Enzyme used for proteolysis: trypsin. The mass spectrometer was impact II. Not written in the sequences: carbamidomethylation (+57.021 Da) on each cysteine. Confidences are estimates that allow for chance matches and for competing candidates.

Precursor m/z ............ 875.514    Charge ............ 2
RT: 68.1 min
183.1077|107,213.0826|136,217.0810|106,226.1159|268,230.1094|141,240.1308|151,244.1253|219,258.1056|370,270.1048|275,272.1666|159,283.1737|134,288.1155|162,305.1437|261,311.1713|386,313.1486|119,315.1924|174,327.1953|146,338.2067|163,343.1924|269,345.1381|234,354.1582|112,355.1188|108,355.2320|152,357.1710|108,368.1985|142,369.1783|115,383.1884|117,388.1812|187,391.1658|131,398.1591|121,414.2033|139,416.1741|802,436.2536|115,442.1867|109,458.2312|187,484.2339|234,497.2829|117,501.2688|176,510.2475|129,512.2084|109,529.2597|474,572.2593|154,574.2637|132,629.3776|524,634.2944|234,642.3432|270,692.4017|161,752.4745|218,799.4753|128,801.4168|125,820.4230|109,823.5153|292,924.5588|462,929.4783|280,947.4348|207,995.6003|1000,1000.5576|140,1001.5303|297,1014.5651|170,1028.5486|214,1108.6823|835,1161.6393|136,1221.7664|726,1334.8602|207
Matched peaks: 270.1048 [b_3-H2O] | 288.1155 [b_3] | 345.1381 [int. SEQ] | 355.2320 [int. QIL] | 388.1812 [a_4] | 398.1591 [b_4-H2O] | 416.1741 [b_4] | 501.2688 [a_5] | 529.2597 [b_5] | 642.3432 [b_6] | 752.4745 [y_6] | 823.5153 [y_7] | 924.5588 [y_8] | 995.6003 [y_9] | 1108.6823 [y_10] | 1221.7664 [y_11] | 1334.8602 [y_12]
Peptide call: ASEQILLATAHTLLLR (0.99)
Formula: C78H136N22O23
Monoisotopic mass: 1749.0149 Da
Share of listed intensity explained: 44%
Backbone bonds with an ion: 8 of 15
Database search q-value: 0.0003
Neutral mass: 1749.013 Da
Order not shown by the fragments: A1-E3, H11-R16